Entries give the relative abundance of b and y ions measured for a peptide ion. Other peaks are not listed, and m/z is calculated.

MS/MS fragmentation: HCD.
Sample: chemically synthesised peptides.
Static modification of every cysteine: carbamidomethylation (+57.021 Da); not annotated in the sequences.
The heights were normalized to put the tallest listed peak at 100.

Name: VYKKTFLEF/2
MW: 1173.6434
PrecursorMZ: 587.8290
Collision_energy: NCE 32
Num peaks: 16
166.086 93 y1
263.139 28 b2
295.129 13 y2
391.234 10 b3
408.213 4 y3
456.763 13 y7(2+)
519.329 6 b4
538.295 49 y8(2+)
620.377 12 b5
656.329 3 y5
767.445 14 b6
784.424 34 y6
880.529 29 b7
912.519 100 y7
1009.572 22 b8
1075.582 35 y8

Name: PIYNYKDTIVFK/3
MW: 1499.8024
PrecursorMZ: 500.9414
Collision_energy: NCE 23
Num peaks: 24
147.113 11 y1
211.144 17 b2
294.181 12 y2
374.207 3 b3
390.208 4 b6(2+)
393.250 5 y3
425.755 3 y7(2+)
447.721 9 b7(2+)
488.250 7 b4
498.245 4 b8(2+)
506.334 3 y4
507.287 3 y8(2+)
554.787 4 b9(2+)
564.308 6 y9(2+)
604.322 5 b10(2+)
607.381 6 y5
645.840 100 y10(2+)
651.314 8 b5
677.856 2 b11(2+)
702.382 42 y11(2+)
722.408 19 y6
779.409 1 b6
850.503 2 y7
1108.567 1 b9

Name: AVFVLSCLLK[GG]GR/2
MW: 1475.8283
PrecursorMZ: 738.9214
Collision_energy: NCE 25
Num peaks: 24
171.113 9 b2
175.119 4 y1
232.140 44 y2
318.181 47 b3
417.250 50 b4
474.278 34 y3
530.334 23 b5
530.800 8 y8(2+)
580.334 16 y9(2+)
587.362 23 y4
617.366 9 b6
653.869 47 y10(2+)
700.446 15 y5
703.403 3 y11(2+)
777.396 4 b7
860.477 35 y6
890.480 12 b8
947.509 100 y7
1003.565 13 b9
1060.593 75 y8
1159.662 18 y9
1245.702 19 b10
1302.724 2 b11
1306.730 9 y10

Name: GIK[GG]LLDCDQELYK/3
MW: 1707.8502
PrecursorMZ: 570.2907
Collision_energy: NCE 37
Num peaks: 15
147.113 77 y1
171.113 26 b2
310.176 100 y2
413.251 61 b3
423.260 53 y3
526.335 46 b4
552.303 39 y4
639.419 15 b5
680.361 41 y5
754.446 7 b6
795.388 58 y6
955.419 40 y7
1070.446 59 y8
1183.530 35 y9
1296.614 8 y10

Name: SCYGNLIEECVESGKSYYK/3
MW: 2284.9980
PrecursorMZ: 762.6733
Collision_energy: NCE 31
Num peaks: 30
147.113 14 y1
248.070 100 b2
310.176 17 y2
411.133 7 b3
416.714 3 y7(2+)
468.155 3 b4
473.239 7 y3
481.235 2 y8(2+)
530.769 2 y9(2+)
560.271 16 y4
582.198 4 b5
610.784 9 y10(2+)
675.306 11 y11(2+)
688.366 4 y5
695.282 8 b6
739.827 29 y12(2+)
745.388 12 y6
796.369 38 y13(2+)
808.366 3 b7
832.420 24 y7
852.911 17 y14(2+)
909.933 10 y15(2+)
938.443 41 y16(2+)
961.463 28 y8
1019.975 47 y17(2+)
1060.531 13 y9
1220.562 20 y10
1349.604 17 y11
1478.647 32 y12
1591.731 11 y13

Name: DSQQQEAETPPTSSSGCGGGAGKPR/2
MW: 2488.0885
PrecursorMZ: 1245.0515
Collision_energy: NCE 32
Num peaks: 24
175.119 3 y1
272.172 18 y2
331.125 3 b3
457.288 5 y4
459.183 10 b4
528.325 3 y5
585.347 3 y6
587.242 10 b5
699.390 5 y8
716.285 15 b6
736.849 28 y16(2+)
787.322 9 b7
951.934 2 y20(2+)
1003.474 7 y11
1017.412 8 b9
1090.506 10 y12
1177.538 9 y13
1278.586 3 y14
1375.638 11 y15
1472.691 100 y16
1573.739 20 y17
1702.781 7 y18
1773.818 9 y19
1902.861 3 y20

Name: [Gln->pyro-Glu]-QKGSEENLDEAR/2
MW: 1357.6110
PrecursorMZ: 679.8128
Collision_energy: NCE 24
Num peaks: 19
175.119 27 y1
240.134 58 b2
246.156 55 y2
297.156 15 b3
375.199 80 y3
384.188 25 b4
490.226 79 y4
513.230 43 b5
603.310 45 y5
642.273 51 b6
717.353 100 y6
846.395 99 y7
869.400 20 b8
975.438 40 y8
984.427 53 b9
1062.470 28 y9
1113.469 19 b10
1119.491 80 y10
1184.507 13 b11

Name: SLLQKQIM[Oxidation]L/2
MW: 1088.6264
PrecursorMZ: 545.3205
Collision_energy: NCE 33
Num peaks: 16
132.102 10 y1
201.123 100 b2
279.137 38 y2
314.207 16 b3
349.713 3 b6(2+)
392.221 7 y3
442.266 6 b4
445.262 8 y7(2+)
520.280 10 y4
570.361 7 b5
648.375 50 y5
698.420 33 b6
776.433 43 y6
811.504 23 b7
889.518 50 y7
958.539 5 b8

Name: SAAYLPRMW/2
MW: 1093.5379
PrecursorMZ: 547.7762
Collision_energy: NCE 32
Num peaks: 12
159.076 38 b2
205.097 4 y1
230.114 28 b3
336.138 1 y2
351.691 2 y5(2+)
393.177 6 b4
492.239 3 y3
589.292 100 y4
702.376 45 y5
865.439 45 y6
936.476 37 y7
1007.513 1 y8

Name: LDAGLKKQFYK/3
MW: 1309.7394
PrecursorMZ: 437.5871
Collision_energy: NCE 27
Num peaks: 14
147.113 7 y1
229.118 20 b2
300.155 1 b3
310.176 5 y2
357.177 2 b4
421.250 3 y6(2+)
457.245 2 y3
477.792 4 y7(2+)
506.303 19 y8(2+)
541.821 77 y9(2+)
585.303 3 y4
599.335 100 y10(2+)
713.398 5 y5
841.493 3 y6

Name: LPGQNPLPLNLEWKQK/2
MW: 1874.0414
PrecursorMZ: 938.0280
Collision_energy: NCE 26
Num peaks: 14
211.144 8 b2
275.171 23 y2
396.224 14 b4
403.266 12 y3
510.267 59 b5
589.346 42 y4
720.404 64 b7
740.420 13 y12(2+)
832.960 42 y14(2+)
864.975 37 b15(2+)
881.486 91 y15(2+)
1155.652 100 y9
1286.710 30 b12
1365.789 56 y11

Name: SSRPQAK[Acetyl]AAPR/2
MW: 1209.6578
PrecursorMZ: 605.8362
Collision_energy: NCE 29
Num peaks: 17
175.071 4 b2
175.119 14 y1
272.172 14 y2
331.172 64 b3
343.209 6 y3
414.246 5 y4
434.735 7 b8(2+)
440.754 37 y8(2+)
470.254 6 b9(2+)
518.804 6 y9(2+)
556.284 4 b5
584.352 7 y5
655.389 6 y6
868.464 14 b8
880.500 100 y8
939.501 60 b9
1036.553 5 b10